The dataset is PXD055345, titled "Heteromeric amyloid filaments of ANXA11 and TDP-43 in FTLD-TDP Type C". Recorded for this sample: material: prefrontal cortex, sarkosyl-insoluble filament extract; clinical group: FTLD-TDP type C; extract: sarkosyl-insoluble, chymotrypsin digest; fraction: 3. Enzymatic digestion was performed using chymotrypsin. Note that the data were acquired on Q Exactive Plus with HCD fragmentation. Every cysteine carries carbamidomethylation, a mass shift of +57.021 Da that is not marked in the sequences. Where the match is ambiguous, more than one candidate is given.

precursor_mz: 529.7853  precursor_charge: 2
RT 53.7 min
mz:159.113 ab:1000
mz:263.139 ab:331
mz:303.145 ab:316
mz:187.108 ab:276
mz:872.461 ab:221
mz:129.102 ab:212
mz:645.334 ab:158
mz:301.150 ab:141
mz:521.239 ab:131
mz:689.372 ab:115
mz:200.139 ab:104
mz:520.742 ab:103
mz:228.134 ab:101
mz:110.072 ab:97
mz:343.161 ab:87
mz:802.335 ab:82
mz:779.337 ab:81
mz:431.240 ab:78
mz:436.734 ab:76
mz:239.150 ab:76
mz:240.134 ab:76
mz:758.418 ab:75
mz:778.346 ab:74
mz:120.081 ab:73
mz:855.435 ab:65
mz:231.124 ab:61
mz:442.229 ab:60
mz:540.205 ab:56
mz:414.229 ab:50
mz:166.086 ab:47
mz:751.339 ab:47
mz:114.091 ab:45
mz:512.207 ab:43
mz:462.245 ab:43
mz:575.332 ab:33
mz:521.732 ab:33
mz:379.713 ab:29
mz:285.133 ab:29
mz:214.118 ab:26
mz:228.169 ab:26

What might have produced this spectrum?
SVNLDVKHF
Certainty: very strong, 99%

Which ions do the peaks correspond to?
166.086 y1; 303.145 y2; 431.240 y3; 645.334 y5; 758.418 y6; 379.713 y6^2; 872.461 y7; 436.734 y7^2; 187.108 b2; 301.150 b3; 414.229 b4; 285.133 y2-H2O; 855.435 y7-NH3; 159.113 a2; 200.139 internal NL-CO; 214.118 internal VN; 228.134 internal NL; 228.169 internal VK; 343.161 internal NLD; 442.229 internal VNLD; 110.072 imm. H; 120.081 imm. F